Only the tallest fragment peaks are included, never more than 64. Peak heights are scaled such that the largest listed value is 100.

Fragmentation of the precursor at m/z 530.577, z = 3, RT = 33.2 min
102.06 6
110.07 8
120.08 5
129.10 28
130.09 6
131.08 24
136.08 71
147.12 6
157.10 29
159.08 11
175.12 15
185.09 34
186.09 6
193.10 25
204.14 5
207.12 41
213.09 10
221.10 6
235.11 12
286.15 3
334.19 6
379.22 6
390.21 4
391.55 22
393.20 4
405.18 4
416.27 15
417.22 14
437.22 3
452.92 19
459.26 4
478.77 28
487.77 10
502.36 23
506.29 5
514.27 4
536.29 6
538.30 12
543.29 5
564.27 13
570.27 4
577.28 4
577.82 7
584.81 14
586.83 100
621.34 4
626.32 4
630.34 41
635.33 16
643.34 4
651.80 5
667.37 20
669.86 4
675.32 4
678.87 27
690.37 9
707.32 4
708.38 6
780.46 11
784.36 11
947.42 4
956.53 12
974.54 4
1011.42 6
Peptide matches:
1) SAEYKGPDM[Oxidation]TDFGR (0.90)
PTMs: oxidation on M9
Calculated mass: 1588.6828 Da
Explained intensity: 18%
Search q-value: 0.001
Precursor neutral mass: 1588.709 Da
Order not shown by the fragments: S1-A2, G6-D11, F12-G13
Fragment matches: {"136.08": "immonium Y", "131.08": "a2", "175.12": "y1", "159.08": "b2", "379.22": "y3", "1011.42": "y9", "102.06": "immonium E", "651.80": "y11^2", "120.08": "immonium F", "707.32": "y12-18^2", "570.27": "y10^2", "577.28": "y5-18"}

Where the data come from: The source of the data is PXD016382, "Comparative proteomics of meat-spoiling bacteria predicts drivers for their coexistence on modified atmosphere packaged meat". Sample conditions: material: bacterial cells; medium: meat simulation medium; time: exponential growth phase. Digestion protease: trypsin. Recorded with HCD fragmentation (instrument: Q Exactive HF-X).